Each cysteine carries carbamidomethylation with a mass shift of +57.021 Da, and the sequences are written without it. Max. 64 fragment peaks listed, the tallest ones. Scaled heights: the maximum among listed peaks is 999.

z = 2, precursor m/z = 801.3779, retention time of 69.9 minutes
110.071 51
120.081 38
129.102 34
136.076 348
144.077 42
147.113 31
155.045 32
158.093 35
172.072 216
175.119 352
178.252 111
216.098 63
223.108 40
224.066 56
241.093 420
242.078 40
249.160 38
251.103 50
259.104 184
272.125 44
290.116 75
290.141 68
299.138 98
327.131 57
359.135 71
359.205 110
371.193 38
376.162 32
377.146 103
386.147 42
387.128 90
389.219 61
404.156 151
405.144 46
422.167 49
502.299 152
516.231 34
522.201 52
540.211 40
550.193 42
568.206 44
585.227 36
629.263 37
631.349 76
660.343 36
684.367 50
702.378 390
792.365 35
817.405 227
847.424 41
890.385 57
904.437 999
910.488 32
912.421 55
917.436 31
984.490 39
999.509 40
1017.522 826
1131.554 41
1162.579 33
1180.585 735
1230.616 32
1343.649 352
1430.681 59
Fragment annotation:
  904.437 y8
  1017.522 y9
  1180.585 y10
  241.093 b3-H2O
  702.378 y6
  175.119 y1
  1343.649 y11
  136.076 imm Y
  817.405 y7
  172.072 b2
  259.104 b3
  502.299 y4
  404.156 b4-H2O
  299.138 int. YY-CO
  389.219 y3
  1430.681 y12
  327.131 int. YY
  251.103 int. SY
  684.367 y6-H2O
  422.167 b4
  405.144 b4-NH3
  568.206 b5-NH3
  144.077 a2
  999.509 y9-H2O
  223.108 int. SY-CO
  242.078 b3-NH3
  585.227 b5
  158.093 y1-NH3
  792.365 p-H2O 2+
  1162.579 y10-H2O
  155.045 b2-NH3
Top candidate: NGSYYLSDAELVDR (very strong)
Precursor mass error: +2.7 ppm | Intensity explained: 78% | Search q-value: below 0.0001 | Precursor neutral mass: 1600.741 Da | Residues the ladder does not order: N1-G2, A9-E10, V12-D13

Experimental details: Sample from Moorella thermoacetica ATCC 39073. Sample details: strain: ATCC 39073. enzyme=trypsin. Fragmentation was carried out by HCD, with Orbitrap Fusion Lumos as the instrument.